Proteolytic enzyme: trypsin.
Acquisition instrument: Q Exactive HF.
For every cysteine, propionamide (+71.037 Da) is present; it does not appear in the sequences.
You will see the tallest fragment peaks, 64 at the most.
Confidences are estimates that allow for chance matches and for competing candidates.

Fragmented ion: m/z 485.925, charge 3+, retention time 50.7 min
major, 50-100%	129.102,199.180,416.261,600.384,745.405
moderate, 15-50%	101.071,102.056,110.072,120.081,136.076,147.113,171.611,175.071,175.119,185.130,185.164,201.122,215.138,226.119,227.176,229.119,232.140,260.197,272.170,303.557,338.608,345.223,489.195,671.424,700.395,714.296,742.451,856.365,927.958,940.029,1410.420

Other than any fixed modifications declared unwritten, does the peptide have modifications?
No modifications to list.

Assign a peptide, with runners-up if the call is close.
SSAQDPQAALAALGR, 99%

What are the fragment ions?
175.12: y1
232.14: y2
345.22: y3
416.26: y4
600.38: y6
671.42: y7
742.45: y8
175.07: b2
489.20: b5
714.30: b7
856.37: b9
101.07: immonium Q